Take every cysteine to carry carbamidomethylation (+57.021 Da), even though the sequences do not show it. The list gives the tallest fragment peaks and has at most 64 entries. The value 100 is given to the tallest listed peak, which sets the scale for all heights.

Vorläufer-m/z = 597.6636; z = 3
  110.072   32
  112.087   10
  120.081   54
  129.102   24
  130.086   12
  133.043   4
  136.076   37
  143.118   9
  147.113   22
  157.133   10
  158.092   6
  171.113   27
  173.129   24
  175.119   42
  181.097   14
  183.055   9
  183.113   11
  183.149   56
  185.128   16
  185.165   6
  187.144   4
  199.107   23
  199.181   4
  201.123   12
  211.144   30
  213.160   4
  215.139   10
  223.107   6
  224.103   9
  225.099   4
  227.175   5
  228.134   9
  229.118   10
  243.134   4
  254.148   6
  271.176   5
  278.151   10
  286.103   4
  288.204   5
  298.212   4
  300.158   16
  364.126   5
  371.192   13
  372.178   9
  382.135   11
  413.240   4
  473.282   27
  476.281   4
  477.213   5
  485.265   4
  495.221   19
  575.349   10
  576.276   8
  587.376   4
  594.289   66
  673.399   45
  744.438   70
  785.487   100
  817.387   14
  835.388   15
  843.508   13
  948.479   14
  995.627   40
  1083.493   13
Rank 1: N[Deamidated]HELVPGSLVASIANLR
Certainty: very strong
Calculated mass: 1789.9686 Da
Explained intensity: 38%
Bonds covered: 10 of 16
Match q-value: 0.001
Labelled peaks: 110.072: Imm-H, 112.087: Imm-R-17, 158.092: y1-17, 175.119: y1, 183.055: b3-17^2, 225.099: a2, 271.176: y2-17, 288.204: y2, 364.126: b3-18, 382.135: b3, 473.282: y4, 477.213: b4-18, 495.221: b4, 576.276: b5-18, 594.289: b5, 673.399: y6, 744.438: y7, 817.387: b8-18, 835.388: b8, 843.508: y8, 948.479: b9

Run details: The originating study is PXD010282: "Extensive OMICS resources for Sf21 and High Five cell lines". The study covers Spodoptera frugiperda and Trichoplusia ni. Sample conditions: strain: Sf21; material: cells; extract: tryptic peptides, high pH reversed-phase prefractionated; method: MaxQuant Andromeda peak list, HCD FTMS. Protein cleavage by trypsin. Peaks come from MaxQuant's processed lists, in which most multiply charged fragments are given as 1+.